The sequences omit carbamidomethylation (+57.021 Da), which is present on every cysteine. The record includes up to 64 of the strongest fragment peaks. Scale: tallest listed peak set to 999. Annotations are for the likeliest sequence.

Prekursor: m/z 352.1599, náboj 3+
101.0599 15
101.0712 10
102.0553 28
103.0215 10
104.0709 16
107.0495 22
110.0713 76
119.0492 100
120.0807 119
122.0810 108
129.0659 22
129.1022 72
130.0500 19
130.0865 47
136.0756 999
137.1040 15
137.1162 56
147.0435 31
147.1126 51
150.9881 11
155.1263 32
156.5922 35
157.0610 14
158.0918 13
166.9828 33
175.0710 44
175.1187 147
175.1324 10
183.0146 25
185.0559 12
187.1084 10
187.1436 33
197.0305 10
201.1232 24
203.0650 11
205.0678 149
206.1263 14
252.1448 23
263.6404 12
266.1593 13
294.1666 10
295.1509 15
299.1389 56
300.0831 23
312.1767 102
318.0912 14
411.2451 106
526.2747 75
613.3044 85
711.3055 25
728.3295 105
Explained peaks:
y1+ 175.12
y2+ 312.18
y2++ 156.59
y3+ 411.25
y3++ 206.13
y4+ 526.27
y4++ 263.64
y5+ 613.30
y6+ 728.33
y1-NH3+ 158.09
y2-H2O+ 294.17
y2-NH3+ 295.15
y6-NH3+ 711.31
a2+ 299.14
int N(deam)S-CO 175.07
int N(deam)S-H2O 185.06
int N(deam)S 203.07
int N(deam)SD-H2O 300.08
int N(deam)SD 318.09
imm. H 110.07
imm. Y 136.08
Possible peptides:
1. YYN(deam)SDVHR (confident, 99%)
PTMs: deamidation on N3
Chemical formula: C46H63N13O16
Monoisotopic mass: 1053.4516 Da
Explained intensity: 64%
Backbone bonds with an ion: 6 of 7
Organism: Homo sapiens
Order not shown by the fragments: none

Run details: Species sampled: Homo sapiens. Conditions of this sample: material: breast tumour tissue (FFPE) spiked with super-SILAC mix. For digestion, trypsin was used. Fragmentation method: HCD.